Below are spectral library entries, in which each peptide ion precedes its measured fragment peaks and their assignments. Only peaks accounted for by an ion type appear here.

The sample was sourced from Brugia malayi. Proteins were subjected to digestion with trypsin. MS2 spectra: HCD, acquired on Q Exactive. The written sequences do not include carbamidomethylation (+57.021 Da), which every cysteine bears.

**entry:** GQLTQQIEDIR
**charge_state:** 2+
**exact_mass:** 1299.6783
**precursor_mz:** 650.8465
peak_mz|norm. int.|label
101.071|0.10|immonium Q
102.055|0.03|immonium E
112.087|0.03|immonium R-NH3
158.092|0.11|a2
169.060|0.42|b2-NH3
175.119|0.39|y1
186.087|0.77|b2
187.144|0.04|internal LT-CO
197.128|0.13|internal LT-H2O
212.102|0.03|internal TQ-H2O
214.155|0.05|internal QL-CO
215.139|0.09|internal LT
230.113|0.09|internal TQ
242.149|0.03|internal QL
245.076|0.03|internal ED
257.124|0.04|internal QQ
271.176|0.09|a3
288.202|1.00|y2
299.171|0.11|b3
358.172|0.03|internal TQQ
382.208|0.03|b4-H2O
400.218|0.06|b4
403.229|0.10|y3
471.255|0.03|internal QLTQ
532.272|0.13|y4
558.306|0.03|y9++
641.840|0.05|p-H2O++
645.355|0.17|y5
755.403|0.05|y6-H2O
756.387|0.05|y6-NH3
773.413|0.19|y6
883.462|0.03|y7-H2O
884.447|0.07|y7-NH3
901.472|0.18|y7
1002.520|0.34|y8
1115.604|0.15|y9
Confidence in the match: 0.99

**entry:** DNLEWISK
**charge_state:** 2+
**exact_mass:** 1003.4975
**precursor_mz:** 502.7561
peak_mz|norm. int.|label
129.102|0.42|y1-H2O
130.086|0.16|y1-NH3
147.112|0.33|y1
159.091|0.51|immonium W
183.112|0.08|internal IS-H2O
201.122|0.09|internal IS
202.082|0.09|a2
212.065|0.09|b2-H2O
213.050|0.13|b2-NH3
216.133|0.14|y2-H2O
230.076|0.56|b2
234.144|1.00|y2
315.167|0.08|a3
347.227|0.15|y3
533.305|0.48|y4
662.347|0.41|y5
775.428|0.36|y6
Confidence in the match: 0.99